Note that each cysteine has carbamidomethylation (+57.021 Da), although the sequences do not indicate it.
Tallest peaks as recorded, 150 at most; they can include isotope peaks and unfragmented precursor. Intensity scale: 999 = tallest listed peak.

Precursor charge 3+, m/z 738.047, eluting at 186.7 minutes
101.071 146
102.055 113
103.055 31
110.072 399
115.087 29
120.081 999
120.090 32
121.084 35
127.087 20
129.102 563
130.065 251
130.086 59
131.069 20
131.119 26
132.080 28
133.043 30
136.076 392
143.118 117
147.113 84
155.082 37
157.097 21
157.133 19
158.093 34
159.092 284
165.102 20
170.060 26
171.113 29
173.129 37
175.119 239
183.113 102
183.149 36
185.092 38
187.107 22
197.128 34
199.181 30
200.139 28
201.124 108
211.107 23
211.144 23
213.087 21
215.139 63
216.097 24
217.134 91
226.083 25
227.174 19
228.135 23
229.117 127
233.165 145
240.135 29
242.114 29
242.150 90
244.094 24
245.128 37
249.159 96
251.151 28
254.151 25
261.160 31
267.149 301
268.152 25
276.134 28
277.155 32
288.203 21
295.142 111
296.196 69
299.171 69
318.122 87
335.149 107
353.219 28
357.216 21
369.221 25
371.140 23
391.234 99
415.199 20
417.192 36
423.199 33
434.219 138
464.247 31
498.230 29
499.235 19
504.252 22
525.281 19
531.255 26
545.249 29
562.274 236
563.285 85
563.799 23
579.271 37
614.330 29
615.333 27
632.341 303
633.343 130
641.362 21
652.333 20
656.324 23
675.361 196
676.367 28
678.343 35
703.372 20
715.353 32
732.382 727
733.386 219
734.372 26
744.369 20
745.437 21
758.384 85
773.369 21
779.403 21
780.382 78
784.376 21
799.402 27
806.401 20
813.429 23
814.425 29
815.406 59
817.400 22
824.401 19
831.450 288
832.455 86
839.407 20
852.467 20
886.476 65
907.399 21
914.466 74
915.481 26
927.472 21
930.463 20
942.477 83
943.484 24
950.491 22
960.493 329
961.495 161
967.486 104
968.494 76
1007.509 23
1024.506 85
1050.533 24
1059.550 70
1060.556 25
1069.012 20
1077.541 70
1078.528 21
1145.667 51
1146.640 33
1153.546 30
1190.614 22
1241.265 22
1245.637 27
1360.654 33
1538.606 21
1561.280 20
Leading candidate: FFQSTKLDWVEVGLQVCR (very strong)
Chemical formula: C101H154N26O28S
Calculated mass: 2211.1147 Da
Bond coverage: 13 of 17
Peak assignments: imm. Q = 101.07 | imm. E = 102.06 | imm. F = 120.08 | imm. F 13C = 121.08 | internal-VG-CO = 129.10 | imm. C(cam) = 133.04 | internal-GL-CO = 143.12 | internal-VG = 157.10 | y1-NH3 = 158.09 | imm. W = 159.09 | internal-GL = 171.11 | y1 = 175.12 | internal-QV-CO = 200.14 | internal-LD-CO = 201.12 | internal-QS = 216.10 | internal-QV = 228.14 | internal-LD = 229.12 | internal-LQ = 242.15 | a2 = 267.15 | a2 13C = 268.15 | internal-FQ = 276.13 | b2 = 295.14 | internal-GLQ = 299.17 | y2-NH3 = 318.12 | y2 = 335.15 | internal-LDW = 415.20 | y3-NH3 = 417.19 | b3 = 423.20 | y3 = 434.22 | y4-NH3 = 545.25 | y4 = 562.27 | y5 = 675.36 | y5 13C = 676.37 | y6-NH3 = 715.35 | y6 = 732.38 | y6 13C = 733.39 | y7-NH3 = 814.43 | y7 = 831.45 | y7 13C = 832.46 | b7 = 852.47 | y8-H2O = 942.48 | y8-H2O 13C = 943.48 | y16-H2O(2+) = 950.49 | y8 = 960.49 | y8 13C = 961.50 | b8 = 967.49 | b8 13C = 968.49 | y17-NH3(2+) = 1024.51 | y9 = 1059.55 | y9 13C = 1060.56 | y10 = 1245.64 | y11 = 1360.65

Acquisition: Material from Homo sapiens was analysed. Proteome profiling of primary human dermal fibroblasts and endothelial cells stimulated with interleukin 1-beta, fractionated into secreted, cytoplasmic and nuclear proteins, to define cell type-specific inflammatory signatures. This dataset holds the nuclear protein fraction of stimulated fibroblasts only. Sample conditions: material: fibroblast cells; treatment: interleukin 1-beta; extract: nuclear protein fraction; method: data-dependent LC-MS/MS, Q Exactive, label-free. The protease used was trypsin. The technique used to fragment the peptides was HCD.